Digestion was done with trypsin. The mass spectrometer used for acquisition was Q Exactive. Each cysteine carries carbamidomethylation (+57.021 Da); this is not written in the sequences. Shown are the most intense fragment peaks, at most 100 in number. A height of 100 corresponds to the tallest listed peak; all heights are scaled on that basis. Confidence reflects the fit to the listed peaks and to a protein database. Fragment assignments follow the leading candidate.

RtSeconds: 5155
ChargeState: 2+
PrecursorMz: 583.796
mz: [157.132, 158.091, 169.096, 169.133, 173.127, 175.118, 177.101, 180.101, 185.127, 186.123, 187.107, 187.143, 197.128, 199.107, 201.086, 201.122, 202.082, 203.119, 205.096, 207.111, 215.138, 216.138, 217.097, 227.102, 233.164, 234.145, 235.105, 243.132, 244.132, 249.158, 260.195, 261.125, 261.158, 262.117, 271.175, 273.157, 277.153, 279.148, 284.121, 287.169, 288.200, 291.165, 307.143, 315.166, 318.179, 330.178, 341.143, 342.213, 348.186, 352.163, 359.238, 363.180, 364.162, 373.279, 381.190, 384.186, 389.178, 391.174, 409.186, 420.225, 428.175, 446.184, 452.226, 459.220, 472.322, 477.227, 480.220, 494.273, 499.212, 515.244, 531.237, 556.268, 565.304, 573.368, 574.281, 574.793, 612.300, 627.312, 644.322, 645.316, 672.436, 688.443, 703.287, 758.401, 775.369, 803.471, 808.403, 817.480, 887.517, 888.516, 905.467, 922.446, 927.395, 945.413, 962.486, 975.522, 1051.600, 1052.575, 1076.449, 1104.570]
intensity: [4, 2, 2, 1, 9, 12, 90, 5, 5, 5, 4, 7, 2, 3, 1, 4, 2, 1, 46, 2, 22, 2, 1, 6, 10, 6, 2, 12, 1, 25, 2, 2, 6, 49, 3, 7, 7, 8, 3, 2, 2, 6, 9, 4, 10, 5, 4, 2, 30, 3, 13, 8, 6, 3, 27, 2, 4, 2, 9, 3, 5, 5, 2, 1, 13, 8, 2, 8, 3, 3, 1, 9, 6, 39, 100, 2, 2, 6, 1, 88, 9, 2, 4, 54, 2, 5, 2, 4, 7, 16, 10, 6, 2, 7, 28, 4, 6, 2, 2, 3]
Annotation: 234.145 y2 +SK, 291.165 y3 +G, 348.186 y4 +G, 477.227 y5 +E, 574.281 y6 +P, 645.316 y7 +A, 758.401 y8 +I, 905.467 y9 +F, 962.486 y10 +G, 205.096 b2 +GF, 262.117 b3 +G, 409.186 b4 +F, 273.157 y3-18, 330.178 y4-18, 459.220 y5-18, 556.268 y6-18, 627.312 y7-18, 391.174 b4-18, 177.101 a2, 381.190 a4, 574.793 p-18^2, 157.132 internal IA-28, 169.096 internal AP, 185.127 internal IA, 199.107 internal PE-28, 202.082 internal GGS, 227.102 internal PE, 233.164 internal FI-28, 261.158 internal FI, 284.121 internal PEG, 318.179 internal GFI, 341.143 internal PEGG, 352.163 internal FGF, 428.175 internal PEGGS
Proposed peptides: {"GFGFIAPEGGSK": "99%"}
Molecular formula: C54H79N13O16 | Calculated mass: 1165.5768 Da | Intensity explained: 64% | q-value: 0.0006 | Residues the ladder does not order: G1-F2, S11-K12